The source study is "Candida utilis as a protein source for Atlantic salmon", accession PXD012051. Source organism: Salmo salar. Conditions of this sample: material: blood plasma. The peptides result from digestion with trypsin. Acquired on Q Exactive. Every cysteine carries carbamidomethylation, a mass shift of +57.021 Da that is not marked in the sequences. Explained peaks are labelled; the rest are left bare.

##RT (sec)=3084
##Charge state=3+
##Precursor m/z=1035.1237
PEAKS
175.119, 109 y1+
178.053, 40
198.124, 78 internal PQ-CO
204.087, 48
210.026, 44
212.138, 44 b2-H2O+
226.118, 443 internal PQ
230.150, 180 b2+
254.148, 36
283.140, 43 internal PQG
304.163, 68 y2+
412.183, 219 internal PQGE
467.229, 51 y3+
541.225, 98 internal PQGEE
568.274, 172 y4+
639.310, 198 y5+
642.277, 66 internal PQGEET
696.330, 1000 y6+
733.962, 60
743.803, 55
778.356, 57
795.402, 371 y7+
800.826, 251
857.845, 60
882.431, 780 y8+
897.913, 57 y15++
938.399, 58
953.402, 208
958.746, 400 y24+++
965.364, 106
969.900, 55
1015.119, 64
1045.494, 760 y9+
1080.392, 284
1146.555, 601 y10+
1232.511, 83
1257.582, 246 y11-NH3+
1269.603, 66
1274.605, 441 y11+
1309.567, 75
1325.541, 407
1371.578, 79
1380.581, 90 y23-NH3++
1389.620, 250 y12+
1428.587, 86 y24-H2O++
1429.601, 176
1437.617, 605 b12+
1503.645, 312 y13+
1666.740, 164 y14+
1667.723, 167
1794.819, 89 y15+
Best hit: TKPQGEETCYDKYNDQTYSVGATYER (prob. 99%)
Elemental formula: C132H195N35O50S
Calculated mass: 3102.3513 Da
Precursor error: -0.6 ppm
Share of listed intensity explained: 76%
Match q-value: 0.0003